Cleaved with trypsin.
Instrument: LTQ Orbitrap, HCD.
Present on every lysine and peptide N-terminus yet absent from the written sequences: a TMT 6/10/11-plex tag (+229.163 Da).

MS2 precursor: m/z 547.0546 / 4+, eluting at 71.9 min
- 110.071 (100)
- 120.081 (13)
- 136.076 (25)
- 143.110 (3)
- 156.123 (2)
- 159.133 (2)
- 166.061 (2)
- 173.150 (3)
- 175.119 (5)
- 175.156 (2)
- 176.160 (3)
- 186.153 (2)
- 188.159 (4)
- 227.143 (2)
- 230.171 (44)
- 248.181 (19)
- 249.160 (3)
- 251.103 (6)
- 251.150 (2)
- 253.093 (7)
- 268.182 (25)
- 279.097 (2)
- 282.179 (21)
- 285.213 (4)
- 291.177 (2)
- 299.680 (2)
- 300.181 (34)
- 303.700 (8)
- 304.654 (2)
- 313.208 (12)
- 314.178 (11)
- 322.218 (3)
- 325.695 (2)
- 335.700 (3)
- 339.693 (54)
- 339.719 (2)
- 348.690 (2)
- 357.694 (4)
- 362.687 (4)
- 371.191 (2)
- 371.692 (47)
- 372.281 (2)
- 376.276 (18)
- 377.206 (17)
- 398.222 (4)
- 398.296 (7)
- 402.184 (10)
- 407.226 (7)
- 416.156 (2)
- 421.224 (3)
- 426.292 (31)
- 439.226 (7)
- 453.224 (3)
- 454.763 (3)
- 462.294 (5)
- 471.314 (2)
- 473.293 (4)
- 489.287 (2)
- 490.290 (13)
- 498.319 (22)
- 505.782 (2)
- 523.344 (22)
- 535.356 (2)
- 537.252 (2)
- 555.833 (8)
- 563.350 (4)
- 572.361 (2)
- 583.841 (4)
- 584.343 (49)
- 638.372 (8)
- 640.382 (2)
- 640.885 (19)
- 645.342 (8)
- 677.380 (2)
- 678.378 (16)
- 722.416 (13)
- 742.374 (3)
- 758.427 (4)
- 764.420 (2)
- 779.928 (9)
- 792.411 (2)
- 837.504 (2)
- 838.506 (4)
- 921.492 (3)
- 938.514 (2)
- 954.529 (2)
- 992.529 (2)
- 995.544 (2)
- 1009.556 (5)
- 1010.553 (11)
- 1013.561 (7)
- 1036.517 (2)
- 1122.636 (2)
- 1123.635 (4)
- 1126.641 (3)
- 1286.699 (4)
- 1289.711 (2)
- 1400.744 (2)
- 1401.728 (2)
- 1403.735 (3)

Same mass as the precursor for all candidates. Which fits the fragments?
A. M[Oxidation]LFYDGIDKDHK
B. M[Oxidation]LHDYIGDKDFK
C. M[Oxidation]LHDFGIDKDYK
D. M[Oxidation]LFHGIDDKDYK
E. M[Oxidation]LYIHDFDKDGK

Best fit: B

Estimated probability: 0.99
Matched peaks:
- 110.07: H immonium
- 120.08: F immonium
- 136.08: Y immonium
- 230.17: intact tag
- 251.10: int(DY-28)
- 251.15: int(LH)
- 253.09: int(HD)
- 279.10: int(DY)
- 314.18: b3^2
- 362.69: b4-18^2
- 371.69: b4^2
- 376.28: y1
- 377.21: b1
- 416.16: int(HDY)
- 426.29: b2-64
- 453.22: b5^2
- 462.29: a2
- 473.29: int(DK)
- 490.29: b2
- 498.32: y4^2
- 523.34: y2
- 555.83: y5^2
- 563.35: b3-64
- 584.34: y6^2
- 638.37: y3
- 640.89: y7^2
- 645.34: int(GDKD)
- 678.38: b4-64
- 722.42: y8^2
- 742.37: b4
- 779.93: y9^2
- 954.53: b6-64